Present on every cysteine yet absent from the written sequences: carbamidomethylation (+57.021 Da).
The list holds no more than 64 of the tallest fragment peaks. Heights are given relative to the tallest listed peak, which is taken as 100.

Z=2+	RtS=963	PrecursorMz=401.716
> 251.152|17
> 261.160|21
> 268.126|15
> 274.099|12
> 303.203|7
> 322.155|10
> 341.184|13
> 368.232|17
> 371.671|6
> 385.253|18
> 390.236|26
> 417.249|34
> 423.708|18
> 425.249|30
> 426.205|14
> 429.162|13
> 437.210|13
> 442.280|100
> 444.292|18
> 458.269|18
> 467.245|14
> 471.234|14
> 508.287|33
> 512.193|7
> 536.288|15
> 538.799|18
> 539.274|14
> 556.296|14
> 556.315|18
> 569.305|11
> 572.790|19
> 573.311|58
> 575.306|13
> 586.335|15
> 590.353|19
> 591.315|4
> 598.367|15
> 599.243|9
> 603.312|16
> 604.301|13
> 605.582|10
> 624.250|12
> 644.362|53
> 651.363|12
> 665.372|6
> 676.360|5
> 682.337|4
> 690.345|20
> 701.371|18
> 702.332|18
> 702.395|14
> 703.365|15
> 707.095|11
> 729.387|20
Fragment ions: y3 +PIR 385.253, y4 +G 442.280, y5 +M 573.311, y6 +A 644.362, y7 +G 701.371, y3-NH3 368.232, y4-NH3 425.249, y5-NH3 556.296
What it could be:
1. TGAMGPIR (high, 99%)
Chemical formula: C33H59N11O10S
Calculated mass: 801.4167 Da
Matched intensity: 32%
Bond coverage: 5 of 7
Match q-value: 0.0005
Protein: Hypothetical extradiol ring-cleaving dioxygenase (BruAb2_0233, Q579L3)
Location: 101-108
Taxon: Brucella abortus
Measured neutral mass: 801.417 Da
Order not shown by the fragments: P6-R8

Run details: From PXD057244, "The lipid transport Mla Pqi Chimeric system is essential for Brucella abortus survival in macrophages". The origin of the sample is Brucella abortus. The protein sample was treated with trypsin for digestion. The data come from timsTOF Pro.